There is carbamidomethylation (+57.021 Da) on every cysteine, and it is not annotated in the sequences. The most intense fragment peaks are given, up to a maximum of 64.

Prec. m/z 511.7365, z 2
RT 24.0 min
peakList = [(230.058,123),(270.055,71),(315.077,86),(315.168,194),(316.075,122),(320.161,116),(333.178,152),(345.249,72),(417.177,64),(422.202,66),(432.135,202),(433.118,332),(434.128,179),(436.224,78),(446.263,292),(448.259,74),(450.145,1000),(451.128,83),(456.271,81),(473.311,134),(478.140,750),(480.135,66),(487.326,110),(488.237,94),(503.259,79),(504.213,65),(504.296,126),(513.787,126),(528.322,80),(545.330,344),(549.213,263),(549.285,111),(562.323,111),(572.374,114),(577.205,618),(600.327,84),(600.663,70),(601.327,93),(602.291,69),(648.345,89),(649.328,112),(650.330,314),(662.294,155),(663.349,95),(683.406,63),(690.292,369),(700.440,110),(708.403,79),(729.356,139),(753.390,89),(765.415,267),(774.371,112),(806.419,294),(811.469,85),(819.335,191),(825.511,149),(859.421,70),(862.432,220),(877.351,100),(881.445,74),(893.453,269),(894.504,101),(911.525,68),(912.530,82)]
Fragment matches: 450.145 a4, 478.140 b4, 577.205 b5, 690.292 b6, 545.330 y5, 446.263 y4, 765.415 y7, 549.213 a5, 862.432 y8, 315.168 y3-H2O, 819.335 b7, 662.294 a6, 333.178 y3, 230.058 a2, 320.161 internal GYV, 315.077 b3, 708.403 y6, 417.177 internal D[Dehydrated]GYV
Assignment: CD[Dehydrated]GYVLEGK [90%]
Formula: C44H67N11O15S | Share of listed intensity explained: 50% | Bond coverage: 7 of 8

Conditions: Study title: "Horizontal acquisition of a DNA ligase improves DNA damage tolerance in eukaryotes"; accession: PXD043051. Organism(s): Adineta vaga. Experimental condition: material: whole animal soluble protein extract. The proteins had been digested by trypsin. Instrument: timsTOF Pro.